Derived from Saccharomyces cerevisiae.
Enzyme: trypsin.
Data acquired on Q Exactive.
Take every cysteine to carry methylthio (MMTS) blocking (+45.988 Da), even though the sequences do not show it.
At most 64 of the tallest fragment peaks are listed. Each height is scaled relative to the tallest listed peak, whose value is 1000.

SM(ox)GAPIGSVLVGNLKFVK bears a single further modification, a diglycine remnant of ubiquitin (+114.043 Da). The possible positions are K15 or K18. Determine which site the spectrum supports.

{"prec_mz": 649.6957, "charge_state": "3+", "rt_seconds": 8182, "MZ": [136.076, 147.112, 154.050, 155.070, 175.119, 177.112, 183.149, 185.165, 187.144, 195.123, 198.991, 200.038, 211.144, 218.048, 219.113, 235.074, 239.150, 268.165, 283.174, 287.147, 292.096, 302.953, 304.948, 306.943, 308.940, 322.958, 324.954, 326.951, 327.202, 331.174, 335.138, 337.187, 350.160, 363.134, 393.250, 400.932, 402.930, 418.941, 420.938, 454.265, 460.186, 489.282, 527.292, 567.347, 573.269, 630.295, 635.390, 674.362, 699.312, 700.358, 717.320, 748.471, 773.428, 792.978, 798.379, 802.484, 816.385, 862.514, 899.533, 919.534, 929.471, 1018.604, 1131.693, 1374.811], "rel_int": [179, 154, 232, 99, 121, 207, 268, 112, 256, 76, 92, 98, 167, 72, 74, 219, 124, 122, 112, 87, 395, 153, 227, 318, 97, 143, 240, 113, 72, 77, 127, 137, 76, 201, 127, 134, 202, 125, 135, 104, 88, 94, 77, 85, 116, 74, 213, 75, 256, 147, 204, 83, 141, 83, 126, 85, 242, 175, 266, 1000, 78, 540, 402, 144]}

Agreement with y1 at 147.112 and y3 at 393.250 is found for K15 but not for K18. So it is K15: SM(ox)GAPIGSVLVGNLK(gg)FVK.

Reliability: 90%
Peak identities: 147.112 [y1]; 183.149 [PI-CO internal]; 211.144 [PI internal]; 235.074 [b2]; 268.165 [PIG internal]; 292.096 [b3]; 335.138 [a4]; 363.134 [b4]; 393.250 [y3]; 454.265 [PIGSV internal]; 460.186 [b5]; 489.282 [K(gg)FV internal]; 527.292 [GNLK(gg) internal]; 567.347 [PIGSVL internal]; 573.269 [b6]; 630.295 [b7]; 635.390 [y4]; 699.312 [b8-H2O]; 717.320 [b8]; 748.471 [y5]; 792.978 [y14^2+]; 798.379 [b9-H2O]; 816.385 [b9]; 862.514 [y6]; 919.534 [y7]; 929.471 [b10]; 1018.604 [y8]; 1131.693 [y9]; 1374.811 [y12]